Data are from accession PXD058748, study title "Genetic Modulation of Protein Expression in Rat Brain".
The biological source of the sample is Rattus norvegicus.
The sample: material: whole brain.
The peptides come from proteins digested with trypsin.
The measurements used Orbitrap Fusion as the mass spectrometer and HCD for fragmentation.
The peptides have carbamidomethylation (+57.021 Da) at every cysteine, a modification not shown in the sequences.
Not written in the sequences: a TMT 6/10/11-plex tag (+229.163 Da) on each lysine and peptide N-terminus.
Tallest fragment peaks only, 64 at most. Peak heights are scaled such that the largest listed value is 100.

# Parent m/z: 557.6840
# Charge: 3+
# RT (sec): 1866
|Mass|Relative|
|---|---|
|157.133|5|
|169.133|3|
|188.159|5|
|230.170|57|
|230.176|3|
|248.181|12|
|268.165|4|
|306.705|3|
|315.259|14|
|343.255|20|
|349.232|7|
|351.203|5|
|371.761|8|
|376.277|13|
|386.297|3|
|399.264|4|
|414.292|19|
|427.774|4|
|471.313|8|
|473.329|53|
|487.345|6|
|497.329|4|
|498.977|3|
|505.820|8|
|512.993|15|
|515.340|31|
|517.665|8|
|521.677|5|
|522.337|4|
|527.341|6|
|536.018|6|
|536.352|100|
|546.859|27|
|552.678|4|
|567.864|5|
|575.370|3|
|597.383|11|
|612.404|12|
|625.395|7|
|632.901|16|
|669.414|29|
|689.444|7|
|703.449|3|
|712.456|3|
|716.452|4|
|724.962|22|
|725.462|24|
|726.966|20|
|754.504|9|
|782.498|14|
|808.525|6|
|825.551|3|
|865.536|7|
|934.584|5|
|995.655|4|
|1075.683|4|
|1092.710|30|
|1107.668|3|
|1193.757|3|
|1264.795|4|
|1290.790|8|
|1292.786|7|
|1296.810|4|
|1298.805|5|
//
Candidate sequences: {"LATPGLM[+15.9949]IRPK": 0.99}
Modified residues: oxidation on M7; Formula: C70[13C]8H137N17[15N]2O18S; Precursor error: -1.0 ppm; Cleavages seen: 8 of 10; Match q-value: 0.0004; Taxon: Rattus norvegicus
Identified fragments: 230.170 tag ion, 268.165 PGL internal, 306.705 y3-NH3^2, 315.259 a1, 343.255 b1, 371.761 y4^2, 376.277 y1, 386.297 a2, 414.292 b2, 473.329 y2, 487.345 a3, 497.329 b3-H2O, 515.340 b3, 536.352 prec-CH4SO^3, 669.414 b5, 754.504 a6, 782.498 b6, 825.551 y5-CH4SO, 865.536 b7-CH4SO, 995.655 y7-CH4SO, 1092.710 y8-CH4SO, 1193.757 y9-CH4SO, 1264.795 y10-CH4SO